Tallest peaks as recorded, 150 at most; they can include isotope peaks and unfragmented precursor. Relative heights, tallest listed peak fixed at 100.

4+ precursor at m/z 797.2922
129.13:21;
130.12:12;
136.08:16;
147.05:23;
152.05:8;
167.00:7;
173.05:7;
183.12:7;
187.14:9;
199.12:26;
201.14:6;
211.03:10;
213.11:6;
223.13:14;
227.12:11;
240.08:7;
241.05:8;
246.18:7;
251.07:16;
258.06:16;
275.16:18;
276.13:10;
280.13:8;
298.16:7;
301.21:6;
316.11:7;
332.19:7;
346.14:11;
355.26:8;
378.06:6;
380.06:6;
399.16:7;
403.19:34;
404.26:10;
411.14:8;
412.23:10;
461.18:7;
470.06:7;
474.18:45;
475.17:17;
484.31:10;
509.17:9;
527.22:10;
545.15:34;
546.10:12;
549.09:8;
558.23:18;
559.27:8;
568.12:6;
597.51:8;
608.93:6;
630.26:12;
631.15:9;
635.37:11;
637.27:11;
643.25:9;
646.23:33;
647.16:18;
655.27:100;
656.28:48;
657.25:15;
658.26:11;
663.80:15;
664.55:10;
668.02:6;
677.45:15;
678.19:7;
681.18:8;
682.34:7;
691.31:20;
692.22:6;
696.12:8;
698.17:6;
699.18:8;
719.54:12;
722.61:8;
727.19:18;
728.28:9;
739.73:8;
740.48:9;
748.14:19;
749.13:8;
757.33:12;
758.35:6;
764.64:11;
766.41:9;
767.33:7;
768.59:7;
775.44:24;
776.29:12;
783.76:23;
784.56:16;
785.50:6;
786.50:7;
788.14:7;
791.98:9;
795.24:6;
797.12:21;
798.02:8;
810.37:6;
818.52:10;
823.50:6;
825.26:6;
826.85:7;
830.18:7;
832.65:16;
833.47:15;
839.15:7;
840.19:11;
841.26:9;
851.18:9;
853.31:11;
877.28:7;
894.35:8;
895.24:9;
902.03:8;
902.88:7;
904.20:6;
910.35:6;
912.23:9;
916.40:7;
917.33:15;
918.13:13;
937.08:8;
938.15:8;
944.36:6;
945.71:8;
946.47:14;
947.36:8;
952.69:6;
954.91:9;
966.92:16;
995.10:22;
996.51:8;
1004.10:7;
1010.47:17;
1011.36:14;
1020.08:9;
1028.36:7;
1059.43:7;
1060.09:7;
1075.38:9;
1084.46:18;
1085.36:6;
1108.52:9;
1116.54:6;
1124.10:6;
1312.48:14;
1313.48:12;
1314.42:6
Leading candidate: LIEDERS(ph)DREET(ph)ES(ph)S(ph)EGEETAAGAGAK (95%)
Mods: phosphorylation on S7, phosphorylation on T12, phosphorylation on S14 and phosphorylation on S15; Molecular formula: C113H188N34O65P4; Matched intensity: 22%; Bonds covered: 9 of 26; Protein's organism: Mus musculus; Observed mass: 3185.140 Da
Fragment ions: 147.05 (y1), 199.12 (a2), 227.12 (b2), 258.06 (y3-NH3), 275.16 (y3), 346.14 (y4), 403.19 (y5), 404.26 (y5 isotope), 474.18 (y6), 475.17 (y6 isotope), 527.22 (y7-H2O), 545.15 (y7), 546.10 (y7 isotope), 646.23 (y8), 647.16 (y8 isotope), 757.33 (y9-H2O), 775.44 (y9), 776.29 (y9 isotope), 825.26 (b7-H3PO4), 916.40 (b14-H3PO4 2+), 1312.48 (b20-H2O 2+)

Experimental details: The biological material was derived from Mus musculus. Conditions of this sample: material: endothelial cells; extract: phosphopeptide enrichment, TiO2. Recorded on Orbitrap Fusion Lumos. Fragment tolerance: 0.5 m/z.